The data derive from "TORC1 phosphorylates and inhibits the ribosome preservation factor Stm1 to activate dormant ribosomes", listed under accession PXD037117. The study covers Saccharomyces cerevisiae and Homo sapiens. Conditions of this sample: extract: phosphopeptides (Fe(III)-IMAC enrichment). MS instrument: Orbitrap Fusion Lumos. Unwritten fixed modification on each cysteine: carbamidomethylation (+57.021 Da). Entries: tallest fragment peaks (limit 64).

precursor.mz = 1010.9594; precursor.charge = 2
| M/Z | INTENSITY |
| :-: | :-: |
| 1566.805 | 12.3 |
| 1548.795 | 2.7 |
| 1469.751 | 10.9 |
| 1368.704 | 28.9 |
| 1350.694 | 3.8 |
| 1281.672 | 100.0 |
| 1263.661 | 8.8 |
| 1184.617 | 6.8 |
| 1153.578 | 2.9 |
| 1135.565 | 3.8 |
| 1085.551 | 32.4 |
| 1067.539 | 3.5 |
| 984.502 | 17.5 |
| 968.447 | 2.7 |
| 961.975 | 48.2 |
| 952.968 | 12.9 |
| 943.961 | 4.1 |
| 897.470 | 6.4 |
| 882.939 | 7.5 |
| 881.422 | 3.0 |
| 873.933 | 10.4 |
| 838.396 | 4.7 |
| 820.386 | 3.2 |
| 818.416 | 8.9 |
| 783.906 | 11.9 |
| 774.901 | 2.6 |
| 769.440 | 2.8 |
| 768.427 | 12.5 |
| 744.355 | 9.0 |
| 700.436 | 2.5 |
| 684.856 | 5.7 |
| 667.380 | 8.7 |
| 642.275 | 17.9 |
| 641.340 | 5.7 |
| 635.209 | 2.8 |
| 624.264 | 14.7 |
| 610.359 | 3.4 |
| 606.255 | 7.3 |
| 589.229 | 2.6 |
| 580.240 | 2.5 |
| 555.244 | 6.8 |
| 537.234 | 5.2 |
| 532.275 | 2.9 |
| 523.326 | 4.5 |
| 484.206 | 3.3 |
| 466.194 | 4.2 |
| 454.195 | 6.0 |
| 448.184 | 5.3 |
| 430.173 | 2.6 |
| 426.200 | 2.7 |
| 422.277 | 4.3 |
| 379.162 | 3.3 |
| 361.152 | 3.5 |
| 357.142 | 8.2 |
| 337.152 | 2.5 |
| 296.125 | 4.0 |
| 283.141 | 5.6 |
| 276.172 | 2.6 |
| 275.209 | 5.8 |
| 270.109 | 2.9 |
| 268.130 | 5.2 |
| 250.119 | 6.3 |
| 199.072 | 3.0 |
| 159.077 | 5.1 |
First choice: SAES[Phospho]PTSPVTSETGSTFKK 0.99
Chemical formula: C82H134N21O36P
Theoretical neutral mass: 2019.9038 Da
Error: +0.2 ppm
Bond coverage: 15 of 18
Measured neutral mass: 2019.904 Da
Explained peaks:
b2	159.077
b3-H2O	270.109
y2	275.209
internal FK	276.172
b4-H3PO4	357.142
y3	422.277
b5-H3PO4	454.195
y4	523.326
b6-H3PO4	555.244
y5	610.359
b6-H2O	635.209
y12²⁺	641.340
b7-H3PO4	642.275
y6	667.380
y13²⁺	684.856
y7	768.427
y7 13C	769.440
y15-H2O²⁺	774.901
y15²⁺	783.906
y16-H3PO4²⁺	818.416
b9-H3PO4	838.396
y17-H3PO4²⁺	882.939
y8	897.470
p-H3PO4²⁺	961.975
y9	984.502
y10-H2O	1067.539
y10	1085.551
y11	1184.617
y12-H2O	1263.661
y12	1281.672
y13-H2O	1350.694
y13	1368.704
y14	1469.751
y15-H2O	1548.795
y15	1566.805